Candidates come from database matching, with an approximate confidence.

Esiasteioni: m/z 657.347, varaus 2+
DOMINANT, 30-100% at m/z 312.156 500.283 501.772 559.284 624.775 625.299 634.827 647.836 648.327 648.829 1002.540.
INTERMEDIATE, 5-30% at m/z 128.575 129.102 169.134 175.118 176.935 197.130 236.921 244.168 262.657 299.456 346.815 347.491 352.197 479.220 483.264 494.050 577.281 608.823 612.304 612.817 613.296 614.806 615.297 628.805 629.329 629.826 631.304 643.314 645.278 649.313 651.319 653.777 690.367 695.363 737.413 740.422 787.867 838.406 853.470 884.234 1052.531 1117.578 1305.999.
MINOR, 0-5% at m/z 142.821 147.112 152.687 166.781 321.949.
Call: PVDPSKLPSMSR [confident]
Monoisotopic mass: 1312.6809 Da
Observed mass: 1312.679 Da
Ions assigned: 169.134 (a2), 175.118 (y1), 197.130 (b2), 312.156 (b3), 501.772 (y9^2), 559.284 (y10^2), 577.281 (y5), 608.823 (y11^2), 648.829 (precursor-17^2), 690.367 (y6), 737.413 (b7), 1002.540 (y9), 1052.531 (b10), 1117.578 (y10)

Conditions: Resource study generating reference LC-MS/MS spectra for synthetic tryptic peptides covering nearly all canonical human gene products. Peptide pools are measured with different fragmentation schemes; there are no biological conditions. Sample conditions: run type: standard. Fragmentation was carried out by HCD. Source: synthetic peptides.